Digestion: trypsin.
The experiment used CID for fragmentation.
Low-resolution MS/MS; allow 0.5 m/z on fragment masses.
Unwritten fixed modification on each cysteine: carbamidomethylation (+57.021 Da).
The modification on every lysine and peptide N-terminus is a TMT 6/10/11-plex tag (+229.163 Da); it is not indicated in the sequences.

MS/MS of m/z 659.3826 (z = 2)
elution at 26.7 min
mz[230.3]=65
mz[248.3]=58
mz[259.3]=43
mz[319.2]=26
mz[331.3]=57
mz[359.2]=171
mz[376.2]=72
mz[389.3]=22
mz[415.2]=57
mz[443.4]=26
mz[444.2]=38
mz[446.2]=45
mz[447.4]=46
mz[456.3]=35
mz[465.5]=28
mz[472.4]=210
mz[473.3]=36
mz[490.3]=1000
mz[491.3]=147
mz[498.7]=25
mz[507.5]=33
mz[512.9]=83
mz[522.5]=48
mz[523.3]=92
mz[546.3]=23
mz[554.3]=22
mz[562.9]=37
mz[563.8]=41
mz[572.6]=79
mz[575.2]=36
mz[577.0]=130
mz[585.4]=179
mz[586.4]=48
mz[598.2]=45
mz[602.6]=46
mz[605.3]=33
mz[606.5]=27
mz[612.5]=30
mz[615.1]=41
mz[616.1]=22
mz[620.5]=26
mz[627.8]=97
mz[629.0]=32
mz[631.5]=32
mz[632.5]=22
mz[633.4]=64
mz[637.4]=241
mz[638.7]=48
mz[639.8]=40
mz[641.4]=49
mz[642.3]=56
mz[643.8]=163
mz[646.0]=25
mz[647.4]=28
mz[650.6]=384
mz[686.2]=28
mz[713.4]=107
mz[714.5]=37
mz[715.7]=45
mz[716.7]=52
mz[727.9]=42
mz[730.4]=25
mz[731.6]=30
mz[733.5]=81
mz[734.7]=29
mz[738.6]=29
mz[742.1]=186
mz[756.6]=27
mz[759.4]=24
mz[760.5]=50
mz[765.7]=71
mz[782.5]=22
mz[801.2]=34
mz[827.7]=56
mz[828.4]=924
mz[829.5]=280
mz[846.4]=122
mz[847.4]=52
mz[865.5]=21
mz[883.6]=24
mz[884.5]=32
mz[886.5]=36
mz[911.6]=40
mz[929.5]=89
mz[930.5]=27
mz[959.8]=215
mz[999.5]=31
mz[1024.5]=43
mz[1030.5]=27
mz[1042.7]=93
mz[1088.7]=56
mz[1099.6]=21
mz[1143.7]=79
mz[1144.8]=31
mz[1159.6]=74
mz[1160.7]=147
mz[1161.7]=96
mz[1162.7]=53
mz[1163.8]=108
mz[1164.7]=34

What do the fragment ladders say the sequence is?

For precursor m/z 659.3826 and charge 2+: neutral mass 1316.751 Da.

y ions in order from the C-terminus, measured from water plus a proton (19.018):
y? 389.3: +370.3 = an unassigned stretch
y? 490.3: +101.0 = T
y? 605.3: +115.0 = D
y? 733.5: +128.2 = Q
y? 846.4: +112.9 = L/I
y? 959.8: +113.4 = L/I
What remains between the final y ion and the whole peptide (MH+)? 358.0 = E with the terminal +229.16

b ions, from the N-terminus, starting at a proton (1.007):
b1 359.2: +358.2 = E with the terminal +229.16
b2 472.4: +113.2 = L/I
b3 585.4: +113.0 = L/I
b4 713.4: +128.0 = Q
b5 828.4: +115.0 = D
b6 929.5: +101.1 = T
b7 1042.7: +113.2 = L/I
b8 1143.7: +101.0 = T
The whole peptide (MH+ - H2O) lies 156.0 above the last b ion, matching R

The matched peptide reads ELLQDTLTR and has a calculated mass of 1316.750 Da. The mass differences alone cannot distinguish L from I.

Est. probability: 99%
Explained peaks:
* 389.3 = y3+
* 490.3 = y4+
* 605.3 = y5+
* 733.5 = y6+
* 846.4 = y7+
* 959.8 = y8+
* 359.2 = b1+
* 472.4 = b2+
* 585.4 = b3+
* 713.4 = b4+
* 828.4 = b5+
* 929.5 = b6+
* 1042.7 = b7+
* 1143.7 = b8+
* 911.6 = b6-H2O+
* 1024.5 = b7-H2O+
* 331.3 = a1+
* 650.6 = precursor-H2O++
* 491.3 = y4+ 13C
* 586.4 = b3+ 13C
* 714.5 = b4+ 13C
* 829.5 = b5+ 13C
* 847.4 = y7+ 13C
* 930.5 = b6+ 13C
* 1144.8 = b8+ 13C